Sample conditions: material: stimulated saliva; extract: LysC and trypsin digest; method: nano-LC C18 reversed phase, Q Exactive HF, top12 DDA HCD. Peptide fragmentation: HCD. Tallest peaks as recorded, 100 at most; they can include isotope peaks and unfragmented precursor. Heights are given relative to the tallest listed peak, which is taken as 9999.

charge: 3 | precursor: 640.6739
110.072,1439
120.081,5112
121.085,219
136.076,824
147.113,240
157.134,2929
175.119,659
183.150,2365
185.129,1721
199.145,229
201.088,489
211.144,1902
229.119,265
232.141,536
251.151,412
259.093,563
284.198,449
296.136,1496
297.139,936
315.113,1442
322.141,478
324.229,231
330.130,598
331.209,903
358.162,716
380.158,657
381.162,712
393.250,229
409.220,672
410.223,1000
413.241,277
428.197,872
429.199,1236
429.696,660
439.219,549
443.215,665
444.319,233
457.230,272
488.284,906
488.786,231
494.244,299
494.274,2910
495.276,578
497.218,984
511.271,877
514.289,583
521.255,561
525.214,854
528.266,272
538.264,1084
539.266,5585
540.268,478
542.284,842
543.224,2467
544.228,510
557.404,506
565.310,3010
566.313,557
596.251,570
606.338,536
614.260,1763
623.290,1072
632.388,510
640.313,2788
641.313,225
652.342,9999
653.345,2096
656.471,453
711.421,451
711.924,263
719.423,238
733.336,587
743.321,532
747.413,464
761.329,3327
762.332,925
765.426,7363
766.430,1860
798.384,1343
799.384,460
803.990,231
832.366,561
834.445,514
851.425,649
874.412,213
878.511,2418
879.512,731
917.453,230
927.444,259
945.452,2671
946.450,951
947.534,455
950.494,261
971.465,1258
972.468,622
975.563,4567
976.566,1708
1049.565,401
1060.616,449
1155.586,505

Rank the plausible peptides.
LAPGC[Carbamidomethyl]LDAFPLLSAYVGR, probability 95%

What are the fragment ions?
120.081 is immonium F, 121.085 is immonium F isotope, 136.076 is immonium Y, 157.134 is a2, 175.119 is y1, 183.150 is internal PL-28, 185.129 is b2, 211.144 is internal PL, 229.119 is internal LD, 232.141 is y2, 315.113 is internal PGC[Carbamidomethyl], 322.141 is internal SAY, 324.229 is internal PLL, 331.209 is y3, 428.197 is internal PGC[Carbamidomethyl]L, 488.284 is y9^2+, 488.786 is y9^2+ isotope, 494.274 is y4, 495.276 is y4 isotope, 543.224 is internal PGC[Carbamidomethyl]LD, 544.228 is internal PGC[Carbamidomethyl]LD isotope, 565.310 is y5, 566.313 is y5 isotope, 614.260 is internal PGC[Carbamidomethyl]LDA, 652.342 is y6, 653.345 is y6 isotope, 747.413 is y7-18, 765.426 is y7, 766.430 is y7 isotope, 798.384 is b8, 799.384 is b8 isotope, 878.511 is y8, 879.512 is y8 isotope, 917.453 is a9, 927.444 is b9-18, 945.452 is b9, 946.450 is b9 isotope, 975.563 is y9, 976.566 is y9 isotope, 1155.586 is b11